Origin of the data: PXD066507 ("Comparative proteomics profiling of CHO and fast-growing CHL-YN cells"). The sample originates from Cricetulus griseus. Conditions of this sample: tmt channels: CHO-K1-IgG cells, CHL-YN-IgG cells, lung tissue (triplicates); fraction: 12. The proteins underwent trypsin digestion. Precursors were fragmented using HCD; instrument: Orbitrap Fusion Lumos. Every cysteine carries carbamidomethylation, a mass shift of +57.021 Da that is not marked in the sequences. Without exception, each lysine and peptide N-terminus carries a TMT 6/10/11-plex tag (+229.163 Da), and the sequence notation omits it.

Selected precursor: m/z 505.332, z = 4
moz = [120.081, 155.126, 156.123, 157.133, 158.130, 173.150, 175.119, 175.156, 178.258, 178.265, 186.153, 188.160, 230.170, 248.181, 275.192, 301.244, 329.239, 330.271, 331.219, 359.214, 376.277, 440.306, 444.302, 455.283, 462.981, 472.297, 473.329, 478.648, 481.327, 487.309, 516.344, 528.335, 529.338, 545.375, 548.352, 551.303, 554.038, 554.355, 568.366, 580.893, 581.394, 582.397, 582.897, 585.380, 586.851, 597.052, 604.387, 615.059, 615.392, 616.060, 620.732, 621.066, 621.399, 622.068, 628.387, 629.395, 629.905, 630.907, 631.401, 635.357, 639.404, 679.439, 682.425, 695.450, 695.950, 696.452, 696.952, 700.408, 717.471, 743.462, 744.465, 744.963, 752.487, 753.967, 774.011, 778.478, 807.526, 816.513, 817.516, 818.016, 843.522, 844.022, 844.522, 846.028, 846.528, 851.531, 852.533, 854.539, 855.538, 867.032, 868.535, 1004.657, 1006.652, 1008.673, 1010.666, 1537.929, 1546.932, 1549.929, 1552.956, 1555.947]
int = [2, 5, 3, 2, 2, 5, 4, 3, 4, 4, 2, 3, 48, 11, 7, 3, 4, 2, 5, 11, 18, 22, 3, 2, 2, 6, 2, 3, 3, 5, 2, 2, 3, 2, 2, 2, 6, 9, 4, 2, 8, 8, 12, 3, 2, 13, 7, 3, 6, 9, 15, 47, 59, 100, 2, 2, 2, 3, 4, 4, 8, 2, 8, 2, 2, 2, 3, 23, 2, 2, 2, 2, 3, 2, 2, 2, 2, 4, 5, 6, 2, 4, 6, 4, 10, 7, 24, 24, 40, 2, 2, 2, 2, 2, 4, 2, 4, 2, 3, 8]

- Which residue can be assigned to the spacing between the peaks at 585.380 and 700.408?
  The difference is 115.028, which corresponds to aspartate (D), residue mass 115.027.

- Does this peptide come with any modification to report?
  The answer is no.

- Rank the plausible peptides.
  EILDKKVEK
ID confidence: 0.99
Alternatives: none close

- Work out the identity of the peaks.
  y1 +K at 376.277 | y3 +VE at 604.387 | y4^2 +K at 481.327 | y5^3 +K at 440.306 | y6^2 +D at 717.471 | y6^3 at 478.648 | y7^2 +L at 774.011 | y7^3 at 516.344 | y8^3 +I at 554.038 | b1 +E at 359.214 | b2 +I at 472.297 | b3 +L at 585.380 | b4 +D at 700.408 | b5^2 +K at 529.338 | b8^3 +KVE at 548.352 | y2-18 at 487.309 | a1 at 331.219 | a2 at 444.302 | intact tag at 230.170

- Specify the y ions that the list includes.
  y1, y3, y4, y5, y6, y7 and y8.